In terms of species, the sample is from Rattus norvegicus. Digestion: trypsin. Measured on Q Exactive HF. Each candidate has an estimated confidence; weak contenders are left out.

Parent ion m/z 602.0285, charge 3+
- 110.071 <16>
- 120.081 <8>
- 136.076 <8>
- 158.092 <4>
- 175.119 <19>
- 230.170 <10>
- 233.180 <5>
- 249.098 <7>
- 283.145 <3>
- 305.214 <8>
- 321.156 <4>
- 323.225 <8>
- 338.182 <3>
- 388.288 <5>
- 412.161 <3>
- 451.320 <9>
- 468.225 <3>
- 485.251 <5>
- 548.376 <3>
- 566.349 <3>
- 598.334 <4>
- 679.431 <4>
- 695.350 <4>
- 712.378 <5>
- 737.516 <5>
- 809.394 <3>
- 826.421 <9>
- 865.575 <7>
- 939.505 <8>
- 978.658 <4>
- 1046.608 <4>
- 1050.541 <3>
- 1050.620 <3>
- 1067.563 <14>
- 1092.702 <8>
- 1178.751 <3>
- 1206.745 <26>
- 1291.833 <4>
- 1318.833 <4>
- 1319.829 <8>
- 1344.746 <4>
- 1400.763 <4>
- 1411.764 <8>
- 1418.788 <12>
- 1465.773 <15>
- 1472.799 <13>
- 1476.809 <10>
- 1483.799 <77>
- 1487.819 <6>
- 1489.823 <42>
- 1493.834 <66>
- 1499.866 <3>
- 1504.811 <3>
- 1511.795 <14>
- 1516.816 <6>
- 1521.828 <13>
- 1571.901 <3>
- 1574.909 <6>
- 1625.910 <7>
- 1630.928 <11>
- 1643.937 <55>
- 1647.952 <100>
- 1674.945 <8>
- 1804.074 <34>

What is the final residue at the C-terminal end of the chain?
R (arginine).

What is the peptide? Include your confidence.
(tmtpro)-K(tmtpro)QINNIFYR (confident, 99%)

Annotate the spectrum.
120.08 is F immonium | 136.08 is Y immonium | 158.09 is y1-17 | 175.12 is y1 | 305.21 is cleaved tag | 321.16 is y2-17 | 338.18 is y2 | 468.23 is y3-17 | 485.25 is y3 | 598.33 is y4 | 695.35 is y5-17 | 712.38 is y5 | 737.52 is b1 | 809.39 is y6-17 | 826.42 is y6 | 865.58 is b2 | 939.51 is y7 | 978.66 is b3 | 1050.54 is y8-17 | 1067.56 is y8 | 1092.70 is b4 | 1178.75 is a5 | 1206.75 is b5 | 1291.83 is a6 | 1319.83 is b6 | 1804.07 is p